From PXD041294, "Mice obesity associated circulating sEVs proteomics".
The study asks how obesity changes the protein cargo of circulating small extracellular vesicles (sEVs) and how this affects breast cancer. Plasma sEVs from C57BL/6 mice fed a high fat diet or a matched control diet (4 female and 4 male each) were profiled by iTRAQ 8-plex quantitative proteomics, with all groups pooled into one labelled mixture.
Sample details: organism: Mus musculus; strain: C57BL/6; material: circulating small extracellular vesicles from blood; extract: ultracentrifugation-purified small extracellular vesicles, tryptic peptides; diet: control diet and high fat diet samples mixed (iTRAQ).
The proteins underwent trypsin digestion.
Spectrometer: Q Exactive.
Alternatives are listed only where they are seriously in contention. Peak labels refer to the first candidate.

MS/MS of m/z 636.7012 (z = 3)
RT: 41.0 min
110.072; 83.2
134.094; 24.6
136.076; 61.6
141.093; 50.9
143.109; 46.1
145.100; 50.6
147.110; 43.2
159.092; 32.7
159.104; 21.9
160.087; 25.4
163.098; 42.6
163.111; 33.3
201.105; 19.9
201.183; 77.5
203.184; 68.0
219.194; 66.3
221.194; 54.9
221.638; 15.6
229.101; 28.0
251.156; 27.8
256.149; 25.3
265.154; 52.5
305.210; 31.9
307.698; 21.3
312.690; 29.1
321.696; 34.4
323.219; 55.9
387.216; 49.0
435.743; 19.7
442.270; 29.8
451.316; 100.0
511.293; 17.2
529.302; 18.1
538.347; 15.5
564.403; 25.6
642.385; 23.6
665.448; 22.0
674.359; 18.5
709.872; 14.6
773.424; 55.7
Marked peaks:
451.316	y1
564.403	y2
665.448	y3
442.270	b1
221.638	b1++
529.302	b2
265.154	b2++
642.385	b3
321.696	b3++
773.424	b4
387.216	b4++
435.743	b5++
511.293	b2-H2O
256.149	b2-H2O++
312.690	b3-H2O++
110.072	H immonium
305.210	cleaved tag
Proposed sequence: (+304.21)-HSLMPMLETLK(+304.21)
Est. probability: 0.99
Chemical formula: C71[13C]14H146N20[15N]2O22S2
Monoisotopic mass: 1907.0834 Da
Precursor error: -0.8 ppm
Explained intensity: 41%
Backbone bonds with an ion: 8 of 10
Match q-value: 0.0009
Observed mass: 1907.082 Da
Order taken from the database: M6-E8